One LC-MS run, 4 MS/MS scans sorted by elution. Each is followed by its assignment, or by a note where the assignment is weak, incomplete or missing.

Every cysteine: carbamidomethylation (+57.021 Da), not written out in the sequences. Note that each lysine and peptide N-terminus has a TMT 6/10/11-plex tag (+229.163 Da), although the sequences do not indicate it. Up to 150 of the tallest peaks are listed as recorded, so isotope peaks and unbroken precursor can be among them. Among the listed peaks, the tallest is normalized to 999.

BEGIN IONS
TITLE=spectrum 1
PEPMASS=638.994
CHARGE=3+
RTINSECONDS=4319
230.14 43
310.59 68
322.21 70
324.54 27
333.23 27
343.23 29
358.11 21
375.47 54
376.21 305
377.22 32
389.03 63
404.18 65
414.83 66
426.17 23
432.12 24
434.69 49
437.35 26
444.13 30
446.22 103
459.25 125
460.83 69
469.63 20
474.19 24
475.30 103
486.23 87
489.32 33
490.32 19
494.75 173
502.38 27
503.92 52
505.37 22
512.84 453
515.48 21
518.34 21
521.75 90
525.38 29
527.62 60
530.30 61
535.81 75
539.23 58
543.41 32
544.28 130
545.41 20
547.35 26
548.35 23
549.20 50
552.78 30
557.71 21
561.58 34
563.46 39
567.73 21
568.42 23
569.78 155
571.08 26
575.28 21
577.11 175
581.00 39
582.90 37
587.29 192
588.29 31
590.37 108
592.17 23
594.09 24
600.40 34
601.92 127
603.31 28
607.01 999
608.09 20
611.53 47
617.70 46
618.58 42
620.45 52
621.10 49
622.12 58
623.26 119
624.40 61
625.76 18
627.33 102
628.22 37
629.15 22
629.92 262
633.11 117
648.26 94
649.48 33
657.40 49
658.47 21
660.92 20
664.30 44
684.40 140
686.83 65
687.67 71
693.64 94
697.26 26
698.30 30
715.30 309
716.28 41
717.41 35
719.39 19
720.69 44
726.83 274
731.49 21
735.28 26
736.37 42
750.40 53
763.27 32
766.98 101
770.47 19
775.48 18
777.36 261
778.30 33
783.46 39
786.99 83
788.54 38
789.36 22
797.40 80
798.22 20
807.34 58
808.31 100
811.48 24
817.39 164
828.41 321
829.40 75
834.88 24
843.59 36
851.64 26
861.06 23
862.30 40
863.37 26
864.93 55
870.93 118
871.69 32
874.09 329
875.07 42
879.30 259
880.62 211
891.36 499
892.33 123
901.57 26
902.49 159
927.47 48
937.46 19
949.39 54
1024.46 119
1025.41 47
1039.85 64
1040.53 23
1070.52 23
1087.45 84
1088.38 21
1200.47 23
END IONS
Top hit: SD[Dehydrated]SFENPVLQQHFR
Match probability: 35%
Alternative assignments: SDS[Dehydrated]FENPVLQQHFR (prob. 25%); S[Dehydrated]DSFENPVLQQHFR (prob. 25%)
Precursor neutral mass: 1913.960 Da
Ion assignments under the best match: y2 = 322.21, b6^2 = 446.22, y3 = 459.25, b7^2 = 494.75, y8^2 = 512.84, b8^2 = 544.28, y9^2 = 569.78, y4 = 587.29, y4 iso1 = 588.29, p-H2O^3 = 633.11, b4 = 648.26, y5 = 715.30, y5 iso1 = 716.28, b5 = 777.36, b5 iso1 = 778.30, b12^2 = 797.40, y6 = 828.41, y6 iso1 = 829.40, b13^2 = 870.93, b6 = 891.36, b6 iso1 = 892.33, y7 = 927.47, y8 = 1024.46, y8 iso1 = 1025.41, b8 = 1087.45, b8 iso1 = 1088.38

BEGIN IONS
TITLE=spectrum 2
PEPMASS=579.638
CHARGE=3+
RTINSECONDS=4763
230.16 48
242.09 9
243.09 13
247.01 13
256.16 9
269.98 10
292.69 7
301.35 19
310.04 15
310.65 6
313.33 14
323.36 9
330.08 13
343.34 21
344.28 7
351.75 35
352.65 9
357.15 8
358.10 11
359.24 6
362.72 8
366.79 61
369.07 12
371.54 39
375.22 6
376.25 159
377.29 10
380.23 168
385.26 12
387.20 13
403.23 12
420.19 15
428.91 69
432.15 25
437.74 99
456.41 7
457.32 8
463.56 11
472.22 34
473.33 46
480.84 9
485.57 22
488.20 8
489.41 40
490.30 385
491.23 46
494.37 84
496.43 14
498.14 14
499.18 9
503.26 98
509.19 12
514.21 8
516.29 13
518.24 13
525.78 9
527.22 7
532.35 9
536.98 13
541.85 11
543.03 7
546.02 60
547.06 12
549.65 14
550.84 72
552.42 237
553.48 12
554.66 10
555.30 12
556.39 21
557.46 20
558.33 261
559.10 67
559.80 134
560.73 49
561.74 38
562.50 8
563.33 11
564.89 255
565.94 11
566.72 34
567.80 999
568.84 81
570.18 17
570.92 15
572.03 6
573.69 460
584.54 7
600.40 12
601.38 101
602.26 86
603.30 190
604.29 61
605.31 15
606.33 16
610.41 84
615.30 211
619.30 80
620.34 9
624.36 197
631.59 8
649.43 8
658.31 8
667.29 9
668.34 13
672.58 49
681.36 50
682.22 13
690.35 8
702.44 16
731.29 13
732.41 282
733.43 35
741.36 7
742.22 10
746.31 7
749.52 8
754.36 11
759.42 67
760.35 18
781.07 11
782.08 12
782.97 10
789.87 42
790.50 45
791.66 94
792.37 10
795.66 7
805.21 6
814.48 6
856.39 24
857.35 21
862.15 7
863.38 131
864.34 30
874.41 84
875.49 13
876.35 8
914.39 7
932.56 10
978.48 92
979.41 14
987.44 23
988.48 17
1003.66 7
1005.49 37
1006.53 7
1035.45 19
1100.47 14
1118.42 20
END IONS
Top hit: LM[Oxidation]IEMDGT[Dehydrated]ENK
Match probability: 90%
PTMs: oxidation on M2 and dehydration on T8 | Precursor neutral mass: 1735.892 Da
Ion assignments: b1 = 343.34, y4^2 = 351.75, y1 = 376.25, y1 iso1 = 377.29, y5^2 = 380.23, b5^2 = 432.15, y6^2 = 437.74, y2 or b2 = 490.30, y7-H2O^2 = 494.37, y7^2 = 503.26, b8-H2O^2 = 550.84, b8^2 = 559.80, y8^2 = 567.80, p-H2O^3 = 573.69, y3-H2O = 601.38, b3 = 603.30, b3 iso1 = 604.29, b9-H2O^2 or y9-H2O^2 = 615.30, y3 = 619.30, y3 iso1 = 620.34, y9^2 or b9^2 = 624.36, b10^2 = 681.36, b4 = 732.41, b4 iso1 = 733.43, y5 = 759.42, y5 iso1 = 760.35, y6-H2O = 856.39, b5 = 863.38, b5 iso1 = 864.34, y6 = 874.41, y6 iso1 = 875.49, b6 = 978.48, b6 iso1 = 979.41, y7-H2O = 987.44, y7-H2O iso1 = 988.48, y7 = 1005.49, y7 iso1 = 1006.53, b8 = 1118.42

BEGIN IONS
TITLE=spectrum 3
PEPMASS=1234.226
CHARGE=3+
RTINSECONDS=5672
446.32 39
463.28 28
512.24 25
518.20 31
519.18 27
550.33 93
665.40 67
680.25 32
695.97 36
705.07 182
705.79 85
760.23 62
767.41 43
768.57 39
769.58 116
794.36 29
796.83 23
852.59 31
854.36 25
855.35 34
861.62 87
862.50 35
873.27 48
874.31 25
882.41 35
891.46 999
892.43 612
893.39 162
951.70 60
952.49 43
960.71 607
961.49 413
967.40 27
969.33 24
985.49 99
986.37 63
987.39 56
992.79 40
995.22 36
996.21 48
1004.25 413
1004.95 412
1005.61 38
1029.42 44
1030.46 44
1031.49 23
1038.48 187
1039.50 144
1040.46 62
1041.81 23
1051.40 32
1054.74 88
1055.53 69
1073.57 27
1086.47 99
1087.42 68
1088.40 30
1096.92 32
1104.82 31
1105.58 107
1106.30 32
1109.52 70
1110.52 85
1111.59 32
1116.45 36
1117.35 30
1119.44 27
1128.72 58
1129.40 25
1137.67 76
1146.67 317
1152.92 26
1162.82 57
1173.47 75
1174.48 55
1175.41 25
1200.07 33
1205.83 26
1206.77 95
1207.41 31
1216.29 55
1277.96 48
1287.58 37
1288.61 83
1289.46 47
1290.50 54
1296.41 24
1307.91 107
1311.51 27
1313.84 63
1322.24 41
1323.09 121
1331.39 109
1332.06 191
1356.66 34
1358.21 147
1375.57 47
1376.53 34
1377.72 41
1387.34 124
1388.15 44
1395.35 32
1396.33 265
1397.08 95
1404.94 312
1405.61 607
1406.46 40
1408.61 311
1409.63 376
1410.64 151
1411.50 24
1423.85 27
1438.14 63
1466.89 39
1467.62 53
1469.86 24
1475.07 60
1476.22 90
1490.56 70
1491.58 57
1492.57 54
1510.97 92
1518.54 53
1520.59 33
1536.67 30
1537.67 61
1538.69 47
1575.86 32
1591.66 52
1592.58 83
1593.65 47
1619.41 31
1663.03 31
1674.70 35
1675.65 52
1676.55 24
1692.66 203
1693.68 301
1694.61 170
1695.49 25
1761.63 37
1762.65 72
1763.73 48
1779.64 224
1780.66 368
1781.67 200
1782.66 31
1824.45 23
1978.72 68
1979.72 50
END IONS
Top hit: TDSFSSMTSDSDTTSPTGQQ[Deamidated]PSDAFPEDSSK via the M+1 peak
Match probability: 55%
Alternative assignments: TDSFSSMTSDSDTTSPTGQQPSDAFPEDSSK via the M+2 peak (prob. 30%); TDSFSSMTSDSDTTSPTGQ[Deamidated]QPSDAFPEDSSK via the M+1 peak (prob. 10%)
Precursor neutral mass: 3699.656 Da (M+1 peak)
Ion assignments under the best match: y2 = 463.28, y3 = 550.33, y4 = 665.40, b4 = 680.25, y11^2 = 705.07, b5 = 767.41, y12^2 = 769.58, y5 = 794.36, b6 = 854.36, y6 = 891.46, y6 iso1 = 892.43, y16^2 = 960.71, b7-H2O = 967.40, b7 = 985.49, b7 iso1 = 986.37, y17^2 = 1004.25, y7 = 1038.48, y7 iso1 = 1039.50, y18^2 = 1054.74, b8 = 1086.47, b8 iso1 = 1087.42, y19^2 = 1105.58, y8 = 1109.52, b20^2 = 1146.67, b9 = 1173.47, b9 iso1 = 1174.48, y21^2 = 1206.77, b10 = 1288.61, b10 iso1 = 1289.46, y23^2 = 1307.91, y10 = 1311.51, b24^2 = 1332.06, y24^2 = 1358.21, b11 = 1375.57, b11 iso1 = 1376.53, b25-H2O^2 = 1396.33, b25^2 = 1404.94, y11 = 1408.61, b12 = 1490.56, b12 iso1 = 1491.58, y27^2 = 1510.97, y12 = 1537.67, y12 iso1 = 1538.69, b13 = 1591.66, b14-H2O = 1674.70, b14 = 1692.66, b15 = 1779.64

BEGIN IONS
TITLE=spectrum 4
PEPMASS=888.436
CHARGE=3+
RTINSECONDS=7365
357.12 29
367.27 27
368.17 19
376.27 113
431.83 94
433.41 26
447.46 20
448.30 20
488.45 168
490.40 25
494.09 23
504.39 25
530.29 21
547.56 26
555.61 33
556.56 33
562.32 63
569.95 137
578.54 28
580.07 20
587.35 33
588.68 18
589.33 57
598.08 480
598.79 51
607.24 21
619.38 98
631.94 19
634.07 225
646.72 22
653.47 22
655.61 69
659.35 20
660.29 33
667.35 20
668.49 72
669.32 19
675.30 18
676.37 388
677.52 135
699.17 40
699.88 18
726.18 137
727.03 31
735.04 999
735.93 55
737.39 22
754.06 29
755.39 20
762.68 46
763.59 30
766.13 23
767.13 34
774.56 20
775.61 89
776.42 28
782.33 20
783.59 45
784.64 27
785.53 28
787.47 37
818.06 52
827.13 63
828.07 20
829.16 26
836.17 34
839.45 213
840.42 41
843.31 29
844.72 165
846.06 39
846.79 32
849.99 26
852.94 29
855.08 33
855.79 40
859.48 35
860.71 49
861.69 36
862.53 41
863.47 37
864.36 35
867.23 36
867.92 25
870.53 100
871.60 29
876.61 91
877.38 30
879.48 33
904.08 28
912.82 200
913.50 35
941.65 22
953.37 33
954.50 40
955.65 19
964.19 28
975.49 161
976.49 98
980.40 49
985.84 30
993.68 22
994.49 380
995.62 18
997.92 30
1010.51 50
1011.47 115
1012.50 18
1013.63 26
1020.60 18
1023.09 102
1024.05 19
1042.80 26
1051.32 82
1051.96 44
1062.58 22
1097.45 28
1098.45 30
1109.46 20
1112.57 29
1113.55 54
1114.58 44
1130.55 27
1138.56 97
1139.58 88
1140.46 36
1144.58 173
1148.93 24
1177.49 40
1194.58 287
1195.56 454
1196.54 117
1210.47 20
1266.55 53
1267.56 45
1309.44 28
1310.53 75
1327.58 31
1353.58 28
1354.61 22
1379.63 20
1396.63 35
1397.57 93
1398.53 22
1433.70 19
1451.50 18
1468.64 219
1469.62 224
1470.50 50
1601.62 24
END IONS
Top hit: HYGFQLYQSDPSGN[Deamidated]YGGWK
Match probability: 90%
PTMs: deamidation on N14 | Precursor neutral mass: 2662.286 Da
Ion assignments: b1 = 367.27, y1 = 376.27, b5^2 = 431.83, b6^2 = 488.45, b2 = 530.29, y2 = 562.32, b7^2 = 569.95, b3 = 587.35, y9^2 = 598.08, y3 = 619.38, b8^2 = 634.07, y4-NH3 = 659.35, y4 = 676.37, b10^2 = 735.04, y5 = 839.45, y5 iso1 = 840.42, y13^2 = 844.72, b14^2 = 912.82, y6 = 954.50, y6 iso1 = 955.65, b6 = 975.49, b6 iso1 = 976.49, b15^2 = 994.49, y7 = 1011.47, y7 iso1 = 1012.50, b16^2 = 1023.09, b17^2 = 1051.32, y8 = 1098.45, b7 = 1138.56, b7 iso1 = 1139.58, b18^2 = 1144.58, y9 = 1195.56, y9 iso1 = 1196.54, b8 = 1266.55, b8 iso1 = 1267.56, y10 = 1310.53, b9 = 1353.58, b9 iso1 = 1354.61, y11 = 1397.57, y11 iso1 = 1398.53, b10 = 1468.64, b10 iso1 = 1469.62

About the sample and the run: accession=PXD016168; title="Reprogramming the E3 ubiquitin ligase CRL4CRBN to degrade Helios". The specimen is from Homo sapiens. Recorded for this sample: run type: fraction series; strain: Jurkat; material: cells; health: T-cell acute lymphoblastic leukemia cell line; time: 4 hours; tmt channels: vehicle (DMSO) x3, ALV1 1 µM, ALV2 1 µM; fraction: 6. Proteolytic enzyme: trypsin. MS2 spectra: CID, acquired on Orbitrap Fusion Lumos. Low-resolution MS/MS; allow 0.5 m/z on fragment masses.